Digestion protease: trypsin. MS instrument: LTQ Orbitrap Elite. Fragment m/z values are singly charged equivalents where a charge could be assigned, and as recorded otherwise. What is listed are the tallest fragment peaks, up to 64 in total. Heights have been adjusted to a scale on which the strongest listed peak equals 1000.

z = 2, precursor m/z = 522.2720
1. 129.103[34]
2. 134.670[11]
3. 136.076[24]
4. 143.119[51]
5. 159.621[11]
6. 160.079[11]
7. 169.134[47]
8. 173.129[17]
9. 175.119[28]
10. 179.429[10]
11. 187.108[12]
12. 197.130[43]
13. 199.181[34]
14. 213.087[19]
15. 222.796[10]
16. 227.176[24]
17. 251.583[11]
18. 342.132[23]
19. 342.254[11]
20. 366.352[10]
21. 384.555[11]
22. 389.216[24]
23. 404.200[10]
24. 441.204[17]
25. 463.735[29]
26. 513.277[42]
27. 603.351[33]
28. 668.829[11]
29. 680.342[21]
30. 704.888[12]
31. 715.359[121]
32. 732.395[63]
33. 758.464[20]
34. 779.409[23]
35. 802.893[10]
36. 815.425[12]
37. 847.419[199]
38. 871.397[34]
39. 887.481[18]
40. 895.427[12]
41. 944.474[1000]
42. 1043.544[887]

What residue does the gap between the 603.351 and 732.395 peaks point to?
The peaks are 129.044 apart, matching glutamate (E) with residue mass 129.043.

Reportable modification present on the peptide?
No, nothing to report.

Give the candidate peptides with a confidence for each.
VPDETLVDR
Confidence: 99%
Alternative assignments: none

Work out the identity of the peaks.
175.119  y1
389.216  y3
603.351  y5
732.395  y6
847.419  y7
944.474  y8
197.130  b2
441.204  b4
715.359  y6-NH3
463.735  y8-H2O^2
169.134  a2
513.277  prec-H2O^2
1043.544  prec
213.087  internal PD
342.132  internal PDE

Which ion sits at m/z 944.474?
m/z 944.474 is y8: the last 8 residues (PDETLVDR), charge 1+.

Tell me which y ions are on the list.
y1, y3, y5, y6, y7 and y8.

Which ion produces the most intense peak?
The ion y8 accounts for m/z 944.474: the last 8 residues (PDETLVDR), charge 1+.

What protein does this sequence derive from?
Adenylate kinase (A0A0B6VRW1), residues 118 to 126.